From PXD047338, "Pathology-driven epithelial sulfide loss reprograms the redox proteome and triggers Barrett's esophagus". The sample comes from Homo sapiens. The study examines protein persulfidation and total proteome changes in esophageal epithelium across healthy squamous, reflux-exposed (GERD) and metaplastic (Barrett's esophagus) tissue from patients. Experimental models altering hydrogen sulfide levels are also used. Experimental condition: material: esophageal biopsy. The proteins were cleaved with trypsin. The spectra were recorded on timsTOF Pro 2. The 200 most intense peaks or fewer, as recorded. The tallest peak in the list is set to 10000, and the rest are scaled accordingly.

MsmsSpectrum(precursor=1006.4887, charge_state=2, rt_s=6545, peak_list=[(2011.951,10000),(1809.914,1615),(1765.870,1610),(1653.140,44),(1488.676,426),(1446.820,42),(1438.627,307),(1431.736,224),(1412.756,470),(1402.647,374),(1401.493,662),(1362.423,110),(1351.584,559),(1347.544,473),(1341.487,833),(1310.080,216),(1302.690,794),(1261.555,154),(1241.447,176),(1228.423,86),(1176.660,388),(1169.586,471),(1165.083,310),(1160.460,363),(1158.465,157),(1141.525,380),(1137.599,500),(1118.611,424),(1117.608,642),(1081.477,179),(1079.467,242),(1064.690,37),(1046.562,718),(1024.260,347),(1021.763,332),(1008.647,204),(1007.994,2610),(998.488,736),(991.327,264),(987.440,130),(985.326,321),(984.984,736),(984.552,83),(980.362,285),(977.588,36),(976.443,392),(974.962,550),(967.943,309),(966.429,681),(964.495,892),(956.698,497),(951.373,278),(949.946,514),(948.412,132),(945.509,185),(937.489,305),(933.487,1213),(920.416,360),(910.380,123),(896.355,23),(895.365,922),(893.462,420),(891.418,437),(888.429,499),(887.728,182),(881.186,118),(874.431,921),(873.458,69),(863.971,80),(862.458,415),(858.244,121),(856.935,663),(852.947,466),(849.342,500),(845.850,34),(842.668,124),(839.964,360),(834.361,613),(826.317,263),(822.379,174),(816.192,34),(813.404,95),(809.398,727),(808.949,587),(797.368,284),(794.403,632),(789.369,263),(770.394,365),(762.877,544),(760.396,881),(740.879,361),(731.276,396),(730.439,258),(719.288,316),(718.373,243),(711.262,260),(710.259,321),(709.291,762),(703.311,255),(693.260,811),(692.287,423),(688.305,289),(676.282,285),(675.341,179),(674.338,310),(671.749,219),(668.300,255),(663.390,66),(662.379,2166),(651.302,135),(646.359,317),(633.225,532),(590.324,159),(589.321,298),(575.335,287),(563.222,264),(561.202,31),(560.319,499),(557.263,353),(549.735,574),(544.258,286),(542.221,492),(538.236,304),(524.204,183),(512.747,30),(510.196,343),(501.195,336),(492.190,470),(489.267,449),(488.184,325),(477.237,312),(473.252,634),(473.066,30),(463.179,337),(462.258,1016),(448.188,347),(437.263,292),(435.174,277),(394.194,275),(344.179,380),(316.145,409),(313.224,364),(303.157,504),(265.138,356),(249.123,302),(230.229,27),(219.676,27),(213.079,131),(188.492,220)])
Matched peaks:
462.258  y4
492.190  b4-18
510.196  b4
563.222  b5-18
575.335  y5
662.379  y6
809.398  y16^2
874.431  y17-17^2
895.365  b8
933.487  y9
1046.562  y10
1079.467  b10
1117.608  y11
1118.611  y11 iso1
1302.690  y13
1431.736  y14
2011.951  precursor
Call: GW[Trp->Kynurenin]FDAEGQALDGVSISDLK (85%)
Mods: oxidation to kynurenine on W2; Calculated monoisotopic mass: 2010.9535 Da; Mass error: +4.7 ppm; Intensity explained: 31%; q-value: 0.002; Source protein: Replication protein A 70 kDa DNA-binding subunit (RPA1, P27694); Residues: 413-431; Measured neutral mass: 2010.963 Da